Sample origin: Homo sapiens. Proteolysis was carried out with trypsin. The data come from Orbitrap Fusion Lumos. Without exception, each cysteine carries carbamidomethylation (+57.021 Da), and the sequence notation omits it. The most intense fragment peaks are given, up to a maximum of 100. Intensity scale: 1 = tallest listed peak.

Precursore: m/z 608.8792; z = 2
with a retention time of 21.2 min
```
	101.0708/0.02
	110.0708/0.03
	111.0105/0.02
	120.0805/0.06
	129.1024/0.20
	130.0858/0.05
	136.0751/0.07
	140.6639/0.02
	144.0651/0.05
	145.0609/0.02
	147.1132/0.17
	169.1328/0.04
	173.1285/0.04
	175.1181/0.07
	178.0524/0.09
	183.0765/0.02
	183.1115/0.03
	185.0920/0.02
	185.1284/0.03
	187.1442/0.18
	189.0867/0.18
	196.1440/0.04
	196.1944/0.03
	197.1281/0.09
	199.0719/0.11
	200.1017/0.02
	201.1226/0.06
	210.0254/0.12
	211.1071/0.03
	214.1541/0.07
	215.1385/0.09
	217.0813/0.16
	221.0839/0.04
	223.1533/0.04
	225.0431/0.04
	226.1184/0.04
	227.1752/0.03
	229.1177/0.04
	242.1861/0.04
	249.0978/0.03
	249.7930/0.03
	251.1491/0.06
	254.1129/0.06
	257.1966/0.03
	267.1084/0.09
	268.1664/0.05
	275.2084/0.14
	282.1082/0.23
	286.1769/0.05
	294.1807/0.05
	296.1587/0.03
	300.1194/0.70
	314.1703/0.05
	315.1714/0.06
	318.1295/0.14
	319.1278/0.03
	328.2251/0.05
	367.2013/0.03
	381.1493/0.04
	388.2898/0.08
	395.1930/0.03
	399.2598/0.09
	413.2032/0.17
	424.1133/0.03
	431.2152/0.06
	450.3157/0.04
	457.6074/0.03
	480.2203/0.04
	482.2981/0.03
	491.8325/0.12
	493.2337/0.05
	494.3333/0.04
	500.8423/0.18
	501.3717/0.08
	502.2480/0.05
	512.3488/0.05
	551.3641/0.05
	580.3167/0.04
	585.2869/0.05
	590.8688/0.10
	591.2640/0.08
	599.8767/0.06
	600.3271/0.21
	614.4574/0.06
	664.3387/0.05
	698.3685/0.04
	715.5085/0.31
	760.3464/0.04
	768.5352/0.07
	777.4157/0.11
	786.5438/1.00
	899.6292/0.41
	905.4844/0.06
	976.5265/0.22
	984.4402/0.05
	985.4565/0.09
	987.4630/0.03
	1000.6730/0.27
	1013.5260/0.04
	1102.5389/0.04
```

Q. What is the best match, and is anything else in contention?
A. DTTIATILLKK, 99%

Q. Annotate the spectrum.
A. 147.1132 y1; 275.2084 y2; 388.2898 y3; 501.3717 y4; 614.4574 y5; 715.5085 y6; 786.5438 y7; 899.6292 y8; 450.3157 y8++; 1000.6730 y9; 500.8423 y9++; 551.3641 y10++; 217.0813 b2; 318.1295 b3; 431.2152 b4; 502.2480 b5; 129.1024 y1-H2O; 130.0858 y1-NH3; 257.1966 y2-H2O; 768.5352 y7-H2O; 491.8325 y9-H2O++; 199.0719 b2-H2O; 300.1194 b3-H2O; 413.2032 b4-H2O; 585.2869 b6-H2O; 698.3685 b7-H2O; 189.0867 a2; 599.8767 p-H2O++; 185.1284 int. IA; 187.1442 int. TI-CO; 197.1281 int. TI-H2O; 215.1385 int. TI; 227.1752 int. IL; 242.1861 int. LK; 268.1664 int. TIA-H2O; 286.1769 int. TIA; 328.2251 int. TIL; 399.2598 int. IATI

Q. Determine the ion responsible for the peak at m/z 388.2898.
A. m/z 388.2898 is identified as y3, representing the last 3 residues (LKK), charge 1+.

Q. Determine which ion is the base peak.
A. m/z 786.5438, ion y7, the last 7 residues (ATILLKK), charge 1+.

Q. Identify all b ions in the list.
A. b2, b3, b4 and b5.